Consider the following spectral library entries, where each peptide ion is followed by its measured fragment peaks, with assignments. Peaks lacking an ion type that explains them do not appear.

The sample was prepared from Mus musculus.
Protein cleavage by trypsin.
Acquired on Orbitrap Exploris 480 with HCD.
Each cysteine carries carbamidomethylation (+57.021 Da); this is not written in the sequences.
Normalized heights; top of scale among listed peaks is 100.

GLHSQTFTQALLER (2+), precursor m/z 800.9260
110.07 <64%> "imm H"
120.08 <12%> "imm F"
175.12 <19%> "y1"
225.10 <13%> "int(HS)"
290.16 <25%> "b3-H2O"
308.17 <58%> "b3"
395.20 <23%> "b4"
417.25 <17%> "y3"
523.26 <14%> "b5"
530.34 <12%> "y4"
706.87 <35%> "y12-H2O++"
715.87 <85%> "y12++"
791.92 <75%> "parent-H2O++"
830.48 <21%> "y7"
977.54 <34%> "y8"
1078.59 <54%> "y9"
1206.65 <45%> "y10"
1293.68 <100%> "y11"
Match confidence: confident, 99%

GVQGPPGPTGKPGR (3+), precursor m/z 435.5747
127.09 <28%> "int(GP-CO)"
129.10 <100%> "a2"
155.08 <19%> "int(GP)"
157.10 <24%> "b2"
175.12 <11%> "y1"
186.09 <8%> "int(QG)"
285.16 <6%> "b3"
329.19 <18%> "y3"
342.18 <6%> "b4"
356.71 <10%> "y7++"
385.22 <24%> "y8++"
433.75 <42%> "y9++"
482.27 <88%> "y10++"
510.78 <38%> "y11++"
514.31 <8%> "y5"
565.81 <13%> "b13++"
566.30 <38%> "y12-NH3++"
574.81 <8%> "y12++"
712.42 <17%> "y7"
769.43 <15%> "y8"
866.49 <53%> "y9"
Match confidence: confident, 99%

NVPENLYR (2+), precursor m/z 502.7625
136.08 <2%> "imm Y"
175.12 <6%> "y1"
186.12 <69%> "a2"
197.13 <2%> "int(VP)"
199.11 <5%> "int(PE-CO)"
214.12 <11%> "b2"
227.10 <5%> "int(PE)"
338.19 <2%> "y2"
341.14 <3%> "int(PEN)"
387.20 <2%> "y6-H2O++"
396.21 <38%> "y6++"
454.23 <2%> "int(PENL)"
565.31 <13%> "y4"
676.34 <2%> "y5-H2O"
694.35 <12%> "y5"
791.40 <100%> "y6"
Match confidence: confident, 99%

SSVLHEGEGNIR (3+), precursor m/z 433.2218
110.07 <42%> "imm H"
147.08 <50%> "a2"
159.11 <13%> "int(SV-CO)"
175.07 <29%> "b2"
175.12 <17%> "y1"
187.11 <8%> "int(SV)"
251.15 <21%> "int(LH)"
253.64 <9%> "b5-H2O++"
267.11 <11%> "int(HE)"
350.22 <12%> "int(VLH)"
456.22 <100%> "y8++"
459.27 <19%> "y4"
512.76 <47%> "y9++"
562.30 <28%> "y10++"
605.81 <35%> "y11++"
645.33 <51%> "y6"
774.38 <72%> "y7"
911.43 <27%> "y8"
Match confidence: confident, 99%

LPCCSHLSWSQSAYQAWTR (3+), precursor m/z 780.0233
136.08 <41%> "imm Y"
159.09 <28%> "imm W"
183.15 <21%> "a2"
211.14 <15%> "b2"
276.17 <13%> "y2"
378.15 <16%> "b6++"
462.25 <21%> "y3"
478.21 <27%> "b8++"
533.28 <41%> "y4"
661.34 <48%> "y5"
742.33 <18%> "y18+++"
755.30 <32%> "b6"
824.41 <90%> "y6"
868.38 <16%> "b7"
895.44 <56%> "y7"
955.41 <20%> "b8"
982.47 <100%> "y8"
1110.53 <33%> "y9"
1197.57 <48%> "y10"
1383.64 <19%> "y11"
1470.67 <16%> "y12"
Match confidence: confident, 99%

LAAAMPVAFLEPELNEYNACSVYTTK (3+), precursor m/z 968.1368
120.08 <81%> "imm F"
129.10 <37%> "y1-H2O"
136.08 <100%> "imm Y"
147.11 <44%> "y1"
227.10 <46%> "int(EP)"
256.17 <33%> "b3"
278.11 <30%> "int(YN)"
327.20 <52%> "b4"
349.21 <48%> "y3"
454.23 <32%> "int(PELN)"
458.24 <49%> "b5"
512.27 <72%> "y4"
583.28 <31%> "int(PELNE)"
657.36 <75%> "int(PVAFLE)"
698.37 <34%> "y6"
725.40 <40%> "b8"
858.40 <71%> "y7"
872.46 <45%> "b9"
886.41 <45%> "y15-NH3++"
894.91 <63%> "y15++"
895.41 <84%> "y15++ 13C"
929.44 <52%> "y8"
1043.48 <99%> "y9"
1114.58 <53%> "b11"
1206.54 <81%> "y10"
1335.60 <33%> "y11"
1336.61 <38%> "y11 13C"
1449.64 <60%> "y12"
1788.81 <49%> "y15"
Match confidence: confident, 99%